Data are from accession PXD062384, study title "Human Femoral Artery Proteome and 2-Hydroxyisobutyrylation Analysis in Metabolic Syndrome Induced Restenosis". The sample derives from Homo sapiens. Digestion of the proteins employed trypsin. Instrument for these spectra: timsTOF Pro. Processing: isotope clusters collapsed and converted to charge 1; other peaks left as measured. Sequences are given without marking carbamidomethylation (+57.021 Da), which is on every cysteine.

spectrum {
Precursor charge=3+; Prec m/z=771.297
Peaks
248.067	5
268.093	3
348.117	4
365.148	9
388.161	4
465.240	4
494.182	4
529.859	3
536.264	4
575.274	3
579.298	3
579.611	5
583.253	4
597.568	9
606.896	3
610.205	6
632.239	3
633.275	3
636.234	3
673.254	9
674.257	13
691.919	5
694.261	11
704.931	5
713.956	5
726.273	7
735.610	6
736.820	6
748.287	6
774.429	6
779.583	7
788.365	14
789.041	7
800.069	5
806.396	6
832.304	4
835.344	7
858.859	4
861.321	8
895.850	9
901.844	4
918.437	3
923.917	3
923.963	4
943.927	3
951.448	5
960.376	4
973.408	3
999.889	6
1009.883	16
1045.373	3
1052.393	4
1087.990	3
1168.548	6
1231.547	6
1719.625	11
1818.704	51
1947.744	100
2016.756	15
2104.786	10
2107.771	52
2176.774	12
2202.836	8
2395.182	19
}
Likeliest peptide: NSWGHHDCSHEEDAGVECSV
Est. probability: 90%
Modifications: only the fixed ones
Share of listed intensity explained: 45%
Backbone bonds with an ion: 6 of 19
Protein: Macrophage receptor MARCO (MARCO, Q9UEW3)
Organism: Homo sapiens
Observed mass: 2310.869 Da
Order taken from the database: N1-W3, G4-E11, E12-G15, S19-V20
Identified fragments: y3 = 365.148; y4 = 494.182; b3 = 388.161; b11++ = 674.257; b15 = 1719.625; b16 = 1818.704; b17 = 1947.744; b18 = 2107.771; b18-H2O++ = 1045.373; b19-H2O = 2176.774